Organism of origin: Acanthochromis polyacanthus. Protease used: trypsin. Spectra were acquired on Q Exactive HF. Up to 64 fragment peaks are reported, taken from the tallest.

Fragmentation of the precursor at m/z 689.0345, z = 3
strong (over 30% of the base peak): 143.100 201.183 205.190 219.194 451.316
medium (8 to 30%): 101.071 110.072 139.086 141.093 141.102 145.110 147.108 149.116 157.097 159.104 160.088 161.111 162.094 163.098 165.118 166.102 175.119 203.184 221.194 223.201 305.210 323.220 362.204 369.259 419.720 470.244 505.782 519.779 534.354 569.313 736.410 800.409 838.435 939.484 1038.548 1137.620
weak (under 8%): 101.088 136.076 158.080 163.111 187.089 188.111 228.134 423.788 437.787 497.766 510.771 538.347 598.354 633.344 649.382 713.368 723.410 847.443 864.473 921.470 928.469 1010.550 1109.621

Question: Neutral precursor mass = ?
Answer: The neutral mass is 2064.082 Da, from (m/z − 1.00728) × 3.

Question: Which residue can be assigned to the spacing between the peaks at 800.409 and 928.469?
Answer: Taking the difference yields 128.060, in agreement with glutamine (Q), residue mass 128.059.

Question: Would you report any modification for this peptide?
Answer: Yes. Present: an iTRAQ 8-plex tag on the N-terminus, oxidation on M11 and an iTRAQ 8-plex tag on K12.

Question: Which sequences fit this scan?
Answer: [+304.2054]-RFDDTVVQSDM[+15.9949]K[+304.2054]
Posterior probability: 99%

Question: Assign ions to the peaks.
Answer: immonium Q = 101.071 | cleaved tag = 305.210 | b3++ = 362.204 | b4++ = 419.720 | y1+ = 451.316 | b5++ = 470.244 | b6-H2O++ = 510.771 | b6++ = 519.779 | y2-CH4SO+ = 534.354 | b7++ = 569.313 | y2+ = 598.354 | b8++ = 633.344 | y3-CH4SO+ = 649.382 | b3+ = 723.410 | y4-CH4SO+ = 736.410 | y4+ = 800.409 | b4+ = 838.435 | y5-CH4SO+ = 864.473 | b5-H2O+ = 921.470 | y5+ = 928.469 | b5+ = 939.484 | a6+ = 1010.550 | b6+ = 1038.548 | a7+ = 1109.621 | b7+ = 1137.620

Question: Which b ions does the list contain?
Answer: b3, b4, b5, b6, b7 and b8.

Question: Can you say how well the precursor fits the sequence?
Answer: By calculation the m/z is 689.0330, which means an error of +2.2 ppm.

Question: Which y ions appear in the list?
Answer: y1, y2, y4 and y5.

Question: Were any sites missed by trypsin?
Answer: 1 altogether: after R1.